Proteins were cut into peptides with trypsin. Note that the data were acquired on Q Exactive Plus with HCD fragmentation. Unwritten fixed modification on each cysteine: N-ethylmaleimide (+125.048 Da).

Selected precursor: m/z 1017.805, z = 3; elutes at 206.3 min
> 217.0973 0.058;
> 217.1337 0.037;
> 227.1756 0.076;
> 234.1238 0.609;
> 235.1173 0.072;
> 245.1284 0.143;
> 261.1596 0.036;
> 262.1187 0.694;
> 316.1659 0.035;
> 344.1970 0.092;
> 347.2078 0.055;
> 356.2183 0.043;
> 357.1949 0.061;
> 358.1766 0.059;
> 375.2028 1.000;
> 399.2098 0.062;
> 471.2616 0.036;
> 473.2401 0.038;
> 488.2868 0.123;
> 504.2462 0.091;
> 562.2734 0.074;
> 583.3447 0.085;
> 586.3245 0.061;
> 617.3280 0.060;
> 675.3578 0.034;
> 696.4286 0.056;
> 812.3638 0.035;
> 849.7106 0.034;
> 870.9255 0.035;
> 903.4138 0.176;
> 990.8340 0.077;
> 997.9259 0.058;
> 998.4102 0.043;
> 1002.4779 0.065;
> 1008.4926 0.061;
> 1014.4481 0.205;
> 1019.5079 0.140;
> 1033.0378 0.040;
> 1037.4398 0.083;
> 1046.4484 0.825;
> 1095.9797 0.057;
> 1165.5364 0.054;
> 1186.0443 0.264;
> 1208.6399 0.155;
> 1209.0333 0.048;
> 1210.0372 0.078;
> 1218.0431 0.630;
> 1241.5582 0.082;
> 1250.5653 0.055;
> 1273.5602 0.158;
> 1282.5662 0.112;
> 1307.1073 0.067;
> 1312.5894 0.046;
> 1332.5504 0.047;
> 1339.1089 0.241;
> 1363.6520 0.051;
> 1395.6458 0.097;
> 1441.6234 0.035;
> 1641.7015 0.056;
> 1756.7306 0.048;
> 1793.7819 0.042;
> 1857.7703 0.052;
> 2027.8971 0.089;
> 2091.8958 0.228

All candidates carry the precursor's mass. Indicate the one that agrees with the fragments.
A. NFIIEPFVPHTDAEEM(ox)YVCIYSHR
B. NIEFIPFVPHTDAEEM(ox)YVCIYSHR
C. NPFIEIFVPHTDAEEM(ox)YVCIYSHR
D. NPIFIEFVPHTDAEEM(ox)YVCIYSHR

(A)
Compare the matched b and y ions: 23 for A, 18 for B, 15 for C and 15 for D.

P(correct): 0.99
Annotation: 217.1337 [int PF-CO] | 227.1756 [int II] | 234.1238 [a2] | 235.1173 [int PH] | 245.1284 [int PF] | 261.1596 [int FI] | 262.1187 [b2] | 344.1970 [int PFV] | 347.2078 [a3] | 356.2183 [int IIE] | 357.1949 [b3-H2O] | 358.1766 [b3-NH3] | 375.2028 [b3] | 399.2098 [y3] | 471.2616 [b4-NH3] | 473.2401 [int EPFV] | 488.2868 [b4] | 562.2734 [y4] | 617.3280 [b5] | 675.3578 [y5] | 903.4138 [y6] | 997.9259 [y15++] | 1002.4779 [y7] | 1014.4481 [y16-CH4SO++] | 1037.4398 [y16-H2O++] | 1046.4484 [y16++] | 1095.9797 [y17++] | 1165.5364 [y8] | 1186.0443 [y19-CH4SO++] | 1209.0333 [y19-H2O++] | 1218.0431 [y19++] | 1250.5653 [y20-CH4SO++] | 1273.5602 [y20-H2O++] | 1282.5662 [y20++] | 1307.1073 [y21-CH4SO++] | 1312.5894 [y9] | 1339.1089 [y21++] | 1363.6520 [y22-CH4SO++] | 1395.6458 [y22++] | 1441.6234 [y10] | 1641.7015 [y12] | 1756.7306 [y13] | 1793.7819 [y14-CH4SO] | 1857.7703 [y14] | 2027.8971 [y16-CH4SO] | 2091.8958 [y16]